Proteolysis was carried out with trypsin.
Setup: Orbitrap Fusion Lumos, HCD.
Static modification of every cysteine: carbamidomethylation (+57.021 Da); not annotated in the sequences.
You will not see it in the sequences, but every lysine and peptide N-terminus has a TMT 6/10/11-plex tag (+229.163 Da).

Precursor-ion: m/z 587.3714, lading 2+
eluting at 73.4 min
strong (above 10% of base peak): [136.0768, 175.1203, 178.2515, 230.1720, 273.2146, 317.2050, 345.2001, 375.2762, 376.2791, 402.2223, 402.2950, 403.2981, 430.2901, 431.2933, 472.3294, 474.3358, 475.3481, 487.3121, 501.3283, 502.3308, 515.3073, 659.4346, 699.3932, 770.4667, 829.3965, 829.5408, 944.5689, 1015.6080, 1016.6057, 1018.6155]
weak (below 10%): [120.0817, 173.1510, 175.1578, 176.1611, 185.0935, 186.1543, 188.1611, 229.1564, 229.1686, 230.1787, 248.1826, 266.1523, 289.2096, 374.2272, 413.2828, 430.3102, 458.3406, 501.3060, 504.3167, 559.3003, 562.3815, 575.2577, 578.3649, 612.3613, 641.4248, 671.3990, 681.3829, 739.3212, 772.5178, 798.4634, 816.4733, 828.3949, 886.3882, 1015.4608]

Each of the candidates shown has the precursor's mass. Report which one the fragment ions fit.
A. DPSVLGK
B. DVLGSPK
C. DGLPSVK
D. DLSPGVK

Option C, DGLPSVK. For the b and y ions, the match counts are 4 for A, 4 for B, 12 for C and 6 for D.

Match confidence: 0.99
Peaks accounted for:
m/z 185.0935: int. PS
m/z 230.1720: intact tag
m/z 317.2050: a1
m/z 345.2001: b1
m/z 374.2272: a2
m/z 376.2791: y1
m/z 402.2223: b2
m/z 475.3481: y2
m/z 487.3121: a3
m/z 515.3073: b3
m/z 562.3815: y3
m/z 578.3649: p-H2O^2
m/z 612.3613: b4
m/z 641.4248: y4-H2O
m/z 659.4346: y4
m/z 671.3990: a5
m/z 681.3829: b5-H2O
m/z 699.3932: b5
m/z 770.4667: a6
m/z 772.5178: y5
m/z 798.4634: b6
m/z 829.5408: y6